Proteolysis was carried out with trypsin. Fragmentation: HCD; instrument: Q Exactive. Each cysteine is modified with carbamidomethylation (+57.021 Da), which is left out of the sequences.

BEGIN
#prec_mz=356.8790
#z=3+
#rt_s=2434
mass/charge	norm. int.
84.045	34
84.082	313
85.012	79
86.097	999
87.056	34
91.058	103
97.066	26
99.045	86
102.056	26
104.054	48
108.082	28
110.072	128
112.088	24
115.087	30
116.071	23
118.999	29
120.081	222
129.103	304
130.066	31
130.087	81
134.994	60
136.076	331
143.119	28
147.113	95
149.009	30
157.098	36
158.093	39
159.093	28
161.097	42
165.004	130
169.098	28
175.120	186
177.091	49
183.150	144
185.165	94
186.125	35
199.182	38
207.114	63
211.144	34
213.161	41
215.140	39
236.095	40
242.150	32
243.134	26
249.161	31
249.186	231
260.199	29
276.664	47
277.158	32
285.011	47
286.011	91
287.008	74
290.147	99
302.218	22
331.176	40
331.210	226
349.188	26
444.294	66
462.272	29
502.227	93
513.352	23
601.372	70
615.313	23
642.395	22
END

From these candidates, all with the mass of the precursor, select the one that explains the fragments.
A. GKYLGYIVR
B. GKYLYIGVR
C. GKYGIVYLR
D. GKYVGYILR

GKYLYIGVR, labeled B.

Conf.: 99%
Identified fragments: 84.082 [immonium K-NH3], 86.097 [immonium L/I], 112.088 [immonium R-NH3], 136.076 [immonium Y], 158.093 [y1-NH3], 169.098 [b2-NH3], 175.120 [y1], 186.125 [b2], 331.176 [b3-H2O], 331.210 [y3], 349.188 [b3], 444.294 [y4], 462.272 [b4]